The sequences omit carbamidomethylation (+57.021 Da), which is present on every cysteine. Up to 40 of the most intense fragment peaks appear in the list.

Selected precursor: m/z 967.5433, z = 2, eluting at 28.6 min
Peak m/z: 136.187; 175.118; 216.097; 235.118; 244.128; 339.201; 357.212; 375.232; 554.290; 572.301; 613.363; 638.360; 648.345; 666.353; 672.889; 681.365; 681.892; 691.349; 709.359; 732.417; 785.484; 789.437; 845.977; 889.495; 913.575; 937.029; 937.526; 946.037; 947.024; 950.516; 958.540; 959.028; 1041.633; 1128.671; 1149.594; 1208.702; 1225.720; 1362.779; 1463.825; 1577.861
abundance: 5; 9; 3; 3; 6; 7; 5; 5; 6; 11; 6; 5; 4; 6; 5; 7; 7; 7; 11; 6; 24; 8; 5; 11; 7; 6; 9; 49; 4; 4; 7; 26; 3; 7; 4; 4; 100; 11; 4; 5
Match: [Carbamyl]-LSINTHPSQKPLSITVR
Estimated probability: 75%
Precursor neutral mass: 1933.072 Da
Peak assignments: y1 at 175.118; y3 at 375.232; y7 at 785.484; y8 at 913.575; y9 at 1041.633; y10 at 1128.671; y11 at 1225.720; y11²⁺ at 613.363; y12 at 1362.779; y12²⁺ at 681.892; y13 at 1463.825; y13²⁺ at 732.417; y14 at 1577.861; y14²⁺ at 789.437; y15²⁺ at 845.977; y16²⁺ at 889.495; b2 at 244.128; b3 at 357.212; b5 at 572.301; b6 at 709.359; b10 at 1149.594; y11-NH3 at 1208.702; y12-H2O²⁺ at 672.889; b3-H2O at 339.201; b5-H2O at 554.290; b6-H2O at 691.349; a6 at 681.365; prec-H2O²⁺ at 958.540; prec-NH3²⁺ at 959.028; int NT at 216.097; int HP at 235.118

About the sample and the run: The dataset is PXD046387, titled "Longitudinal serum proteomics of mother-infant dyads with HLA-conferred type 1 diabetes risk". The sample was sourced from Homo sapiens. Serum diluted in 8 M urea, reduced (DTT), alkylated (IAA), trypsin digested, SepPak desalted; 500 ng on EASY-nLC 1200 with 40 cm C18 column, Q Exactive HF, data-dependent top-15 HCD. Sample details: material: serum; clinical group: HLA-conferred type 1 diabetes risk; time: time of delivery. Protease used: trypsin. Acquired on Q Exactive HF with HCD.